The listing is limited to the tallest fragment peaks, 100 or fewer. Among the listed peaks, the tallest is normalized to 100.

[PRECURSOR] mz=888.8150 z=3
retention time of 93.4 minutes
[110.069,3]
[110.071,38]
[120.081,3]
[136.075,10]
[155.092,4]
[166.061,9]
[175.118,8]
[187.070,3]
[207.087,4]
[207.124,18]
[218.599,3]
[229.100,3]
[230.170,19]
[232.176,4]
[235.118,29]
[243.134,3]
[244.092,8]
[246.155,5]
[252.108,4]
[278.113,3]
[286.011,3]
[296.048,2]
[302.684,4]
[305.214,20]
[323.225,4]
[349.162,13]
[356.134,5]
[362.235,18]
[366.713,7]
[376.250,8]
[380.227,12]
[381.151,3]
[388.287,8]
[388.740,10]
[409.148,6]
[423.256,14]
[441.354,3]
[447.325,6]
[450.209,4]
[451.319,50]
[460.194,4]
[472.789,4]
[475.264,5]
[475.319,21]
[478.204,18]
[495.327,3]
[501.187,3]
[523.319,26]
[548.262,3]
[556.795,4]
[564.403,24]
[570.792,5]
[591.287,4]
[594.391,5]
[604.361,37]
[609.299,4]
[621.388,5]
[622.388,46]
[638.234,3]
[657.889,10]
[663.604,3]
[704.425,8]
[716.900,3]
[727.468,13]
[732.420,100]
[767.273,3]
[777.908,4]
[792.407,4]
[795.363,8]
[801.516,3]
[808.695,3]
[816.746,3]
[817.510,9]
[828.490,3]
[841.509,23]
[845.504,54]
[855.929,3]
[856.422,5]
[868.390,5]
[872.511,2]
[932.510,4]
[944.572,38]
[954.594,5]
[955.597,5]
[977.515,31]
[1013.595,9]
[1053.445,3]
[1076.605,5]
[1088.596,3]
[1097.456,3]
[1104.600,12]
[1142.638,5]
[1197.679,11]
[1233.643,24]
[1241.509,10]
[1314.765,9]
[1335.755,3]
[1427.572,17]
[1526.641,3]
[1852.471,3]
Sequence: (+304.21)-GLEQIVC(+57.02)EPHNEINYLK(+304.21) 99%
Precursor mass error: -0.2 ppm | Cleavages seen: 14 of 16 | Precursor neutral mass: 2663.423 Da
Fragment matches: {"y1": 451.319, "y2": 564.403, "y3": 727.468, "y4": 841.509, "y5": 954.594, "y7": 1197.679, "b1": 362.235, "b2": 475.319, "b3": 604.361, "b4": 732.420, "b5": 845.504, "b6": 944.572, "b7": 1104.600, "b8": 1233.643, "b12 2+": 855.929, "a2": 447.325, "a4": 704.425, "a5": 817.510, "a7": 1076.605, "internal PH-CO": 207.124, "internal PH": 235.118, "internal LE": 243.134, "internal NE": 244.092, "internal HN": 252.108, "internal NY": 278.113, "internal PHN": 349.162, "internal HNE": 381.151, "internal EPHN": 478.204, "internal PHNEI": 591.287, "immonium H": 110.071, "immonium Y": 136.075, "cleaved tag": 305.214, "y5 M+1": 955.597}

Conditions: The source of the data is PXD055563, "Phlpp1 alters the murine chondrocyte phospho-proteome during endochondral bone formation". Material from Mus musculus was analysed. Experimental condition: material: chondrocytes; extract: total protein (unenriched); fraction: 03. The protease here was trypsin. The spectra were recorded on Orbitrap Fusion Lumos.